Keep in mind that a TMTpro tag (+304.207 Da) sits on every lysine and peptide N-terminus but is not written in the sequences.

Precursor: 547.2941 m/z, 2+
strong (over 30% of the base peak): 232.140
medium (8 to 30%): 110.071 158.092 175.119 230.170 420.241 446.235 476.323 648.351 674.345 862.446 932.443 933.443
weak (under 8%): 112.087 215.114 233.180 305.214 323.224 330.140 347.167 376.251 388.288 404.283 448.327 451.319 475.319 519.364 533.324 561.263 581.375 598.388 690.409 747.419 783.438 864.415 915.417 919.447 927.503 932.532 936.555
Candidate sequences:
1. DLDVDGR | near certain
Modifications: only the fixed ones | Calculated monoisotopic mass: 1092.5736 Da | Precursor mass error: +0.0 ppm | Share of listed intensity explained: 66% | Bonds covered: 6 of 6 | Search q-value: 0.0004 | Protein match: Phosphatidylcholine transfer protein (Pctp, Q5SV41) | Position in protein: 122-128 | Observed mass: 1092.574 Da | Order not shown by the fragments: none
Marked peaks:
m/z 112.087: imm. R-NH3
m/z 158.092: y1-NH3
m/z 175.119: y1
m/z 215.114: y2-NH3
m/z 232.140: y2
m/z 305.214: tag ion
m/z 330.140: y3-NH3
m/z 347.167: y3
m/z 420.241: b1
m/z 446.235: y4
m/z 533.324: b2
m/z 561.263: y5
m/z 648.351: b3
m/z 674.345: y6
m/z 747.419: b4
m/z 862.446: b5

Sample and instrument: The sample derives from Mus musculus. Experimental condition: strain: C57BL/6J; genotype: wild type; mixed in run: ages 6, 15, 24 and 30 months. Digestion of the proteins employed trypsin. Spectrometer: Orbitrap Fusion Lumos.